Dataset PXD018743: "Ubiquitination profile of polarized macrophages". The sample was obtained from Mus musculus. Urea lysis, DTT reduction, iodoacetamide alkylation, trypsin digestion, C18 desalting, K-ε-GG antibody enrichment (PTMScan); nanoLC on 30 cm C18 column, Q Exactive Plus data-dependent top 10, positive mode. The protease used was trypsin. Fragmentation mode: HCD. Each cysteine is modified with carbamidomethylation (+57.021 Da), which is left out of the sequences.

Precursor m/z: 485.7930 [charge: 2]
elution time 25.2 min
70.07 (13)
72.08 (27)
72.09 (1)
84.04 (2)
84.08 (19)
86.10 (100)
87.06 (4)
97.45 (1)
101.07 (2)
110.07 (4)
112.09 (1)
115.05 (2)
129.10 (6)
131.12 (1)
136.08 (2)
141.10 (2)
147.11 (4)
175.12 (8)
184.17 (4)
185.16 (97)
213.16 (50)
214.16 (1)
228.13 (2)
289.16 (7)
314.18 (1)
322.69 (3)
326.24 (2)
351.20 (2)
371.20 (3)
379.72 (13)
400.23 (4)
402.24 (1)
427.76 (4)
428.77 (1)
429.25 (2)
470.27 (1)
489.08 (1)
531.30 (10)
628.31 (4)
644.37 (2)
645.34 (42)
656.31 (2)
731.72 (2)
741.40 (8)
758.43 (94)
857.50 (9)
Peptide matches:
1) LVLNK[GG]NR (confidence 0.99)
PTMs: a diglycine remnant of ubiquitin on K5
Calculated monoisotopic mass: 969.5720 Da
Protein: Protein flightless-1 homolog (Flii, Q9JJ28)
Location: 345-351
Taxon: Mus musculus
What each peak is: immonium L/I at 86.10; a2 at 185.16; y5 at 758.43; b2 at 213.16; y4 at 645.34; immonium V at 72.08; y5++ at 379.72; y3 at 531.30; y6 at 857.50; y5-NH3 at 741.40; y1 at 175.12; y2 at 289.16; y4-NH3 at 628.31; immonium N at 87.06; y5-NH3++ at 371.20; y6++ at 429.25; b3 at 326.24; LN internal at 228.13; immonium R-NH3 at 112.09